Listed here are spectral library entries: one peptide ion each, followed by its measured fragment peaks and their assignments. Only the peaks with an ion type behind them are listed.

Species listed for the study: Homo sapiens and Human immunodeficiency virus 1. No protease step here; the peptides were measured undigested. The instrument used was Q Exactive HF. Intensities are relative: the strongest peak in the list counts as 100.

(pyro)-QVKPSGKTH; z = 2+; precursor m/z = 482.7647
70.065 | 47.3 P immonium / 72.081 | 10.2 V immonium / 74.060 | 4.9 T immonium / 84.044 | 2.3 a1 / 84.081 | 100.0 K-NH3 immonium / 101.107 | 2.6 K immonium /
110.071 | 10.2 H immonium / 156.077 | 11.5 y1 / 183.113 | 2.6 a2 / 257.124 | 2.5 y2 / 529.273 | 1.7 y5 / 626.326 | 11.4 y6 /
708.404 | 2.1 b7 / 754.420 | 2.2 y7 / 964.521 | 35.5 p
Estimated confidence: 99%

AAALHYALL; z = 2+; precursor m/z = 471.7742
86.096 | 100.0 L/I immonium / 110.071 | 7.3 H immonium / 115.087 | 24.7 a2 / 132.102 | 31.4 y1 / 136.076 | 4.2 Y immonium / 143.081 | 12.7 b2 /
157.134 | 1.2 internal-AL-CO / 185.128 | 1.6 internal-AL / 207.113 | 1.4 internal-YA-CO / 214.119 | 2.9 b3 / 235.108 | 1.8 internal-YA / 245.186 | 9.7 y2 /
251.150 | 1.6 internal-LH / 301.130 | 3.2 internal-HY / 322.188 | 6.3 internal-ALH / 372.167 | 2.9 internal-HYA / 393.225 | 1.5 internal-AALH / 414.214 | 1.6 internal-LHY /
436.267 | 3.5 a5 / 464.262 | 6.7 b5 / 485.251 | 8.6 internal-ALHY / 599.331 | 3.6 a6 / 616.346 | 1.3 y5 / 627.325 | 15.5 b6 /
670.370 | 9.5 a7 / 698.362 | 24.1 b7 / 783.451 | 4.2 a8 / 800.467 | 1.6 y7 / 811.447 | 3.6 b8
Estimated confidence: 99%

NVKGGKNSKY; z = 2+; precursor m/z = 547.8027
84.081 | 28.4 K-NH3 immonium / 136.075 | 3.7 Y immonium / 182.081 | 3.9 y1 / 186.124 | 100.0 a2 / 197.092 | 2.1 b2-NH3 / 214.118 | 28.0 b2 /
243.145 | 1.9 internal-KGG / 310.176 | 7.0 y2 / 342.214 | 1.4 b3 / 357.188 | 2.4 internal-GGKN / 397.208 | 2.5 y3 / 399.235 | 3.5 b4 /
448.260 | 1.8 b9-H2O++ / 456.256 | 2.0 b5 / 511.252 | 2.2 y4 / 538.795 | 2.2 p-H2O++ / 584.350 | 1.7 b6 / 639.347 | 1.5 y5 /
681.365 | 2.1 b7-NH3 / 696.366 | 2.4 y6 / 735.378 | 2.6 y7-H2O / 736.360 | 2.2 y7-NH3 / 753.388 | 47.8 y7 / 767.411 | 1.9 b8-H2O /
785.426 | 3.8 b8 / 863.470 | 3.1 y8-H2O / 881.483 | 87.3 y8 / 896.492 | 11.9 b9-NH3 / 913.520 | 40.1 b9 / 980.552 | 6.0 y9 /
1094.594 | 96.3 p
Estimated confidence: 99%

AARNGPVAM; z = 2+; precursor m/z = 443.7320
70.065 | 31.0 P immonium / 72.081 | 49.8 V immonium / 87.055 | 12.1 N immonium / 104.053 | 21.0 M immonium / 115.087 | 10.6 a2 / 143.082 | 10.1 b2 /
150.059 | 100.0 y1 / 169.134 | 5.0 internal-PV-CO / 197.129 | 3.1 internal-PV / 203.085 | 2.1 y2-H2O / 221.095 | 61.1 y2 / 299.183 | 3.3 b3 /
324.682 | 3.0 b7-H2O++ / 369.205 | 1.9 b8++ / 413.226 | 2.8 b4 / 453.221 | 1.0 b5-NH3 / 470.247 | 8.7 b5 / 539.305 | 3.0 a6 /
550.273 | 9.9 b6-NH3 / 567.300 | 15.8 b6 / 638.374 | 70.8 a7 / 649.341 | 5.8 b7-NH3 / 666.369 | 46.9 b7 / 709.411 | 20.5 a8 /
737.406 | 12.0 b8
Estimated confidence: 99%